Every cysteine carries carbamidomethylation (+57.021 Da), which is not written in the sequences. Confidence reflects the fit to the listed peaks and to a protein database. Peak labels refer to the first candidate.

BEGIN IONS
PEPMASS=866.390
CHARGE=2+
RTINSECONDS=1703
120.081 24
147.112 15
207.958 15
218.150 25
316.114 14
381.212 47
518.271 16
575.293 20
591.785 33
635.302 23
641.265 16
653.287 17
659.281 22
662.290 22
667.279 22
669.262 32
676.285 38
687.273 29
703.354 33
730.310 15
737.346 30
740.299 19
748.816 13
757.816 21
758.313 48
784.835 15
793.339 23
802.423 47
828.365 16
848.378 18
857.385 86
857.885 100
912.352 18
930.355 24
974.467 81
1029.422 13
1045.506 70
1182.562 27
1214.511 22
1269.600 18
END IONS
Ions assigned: 147.112 (y1 +K), 218.150 (y2 +A), 381.212 (y3 +Y), 518.271 (y4 +H), 575.293 (y5 +G), 703.354 (y7 +GA), 802.423 (y8 +V), 974.467 (y10 +GD), 1045.506 (y11 +A), 1182.562 (y12 +H), 591.785 (y12++), 1269.600 (y13 +S), 635.302 (y13++), 737.346 (y15++ +GF), 316.114 (b3 +EEG), 687.273 (b6 +FSH), 758.313 (b7 +A), 930.355 (b9 +GD), 1029.422 (b10 +V), 1214.511 (b13 +GAG), 676.285 (b14++ +H), 757.816 (b15++ +Y), 793.339 (b16++ +A), 669.262 (b6-H2O), 740.299 (b7-H2O), 912.352 (b9-H2O), 667.279 (b14-H2O++), 748.816 (b15-H2O++), 659.281 (a6), 730.310 (a7), 857.385 (precursor-H2O++), 857.885 (precursor-NH3++), 120.081 (imm F)
Sequence: EEGFSHAGDVGAGHYAK (99%)
Elemental formula: C75H106N22O26; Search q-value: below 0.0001; Source protein: 6-phosphogluconate dehydrogenase-like protein (RAM_00015, A0A9R0NQ06); Location: 150-166; Species: Amycolatopsis mediterranei; Precursor neutral mass: 1730.765 Da; Residues the ladder does not order: G8-D9, G11-A12

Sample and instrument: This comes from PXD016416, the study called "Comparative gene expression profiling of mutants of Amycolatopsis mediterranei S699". Sample origin: Amycolatopsis mediterranei S699. Experimental condition: material: cells. Protease: trypsin. The instrument used was Q Exactive.